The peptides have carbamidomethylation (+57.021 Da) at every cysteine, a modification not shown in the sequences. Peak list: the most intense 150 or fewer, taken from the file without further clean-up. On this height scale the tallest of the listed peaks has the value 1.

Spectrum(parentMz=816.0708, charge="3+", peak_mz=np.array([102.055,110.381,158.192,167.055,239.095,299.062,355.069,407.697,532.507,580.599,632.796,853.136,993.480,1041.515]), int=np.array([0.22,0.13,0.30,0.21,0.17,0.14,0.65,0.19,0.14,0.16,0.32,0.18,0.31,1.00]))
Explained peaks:
| m/z | ion |
|---|---|
| 993.480 | y8 |
| 1041.515 | b9 |
| 102.055 | immonium E |
Rank 1: RIDTPSLEEPSDLEELEQFAK
Certainty: tentative, 60%
Alternative assignments: none
Neutral mass: 2445.191 Da

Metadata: This sample is of Homo sapiens origin. Sample conditions: strain: HEK293; material: nuclear extract; extract: biotinylated RNA oligonucleotide pull-down. Proteolysis: trypsin. Recorded on Q Exactive. Note that fragments of known charge are reported as if singly charged.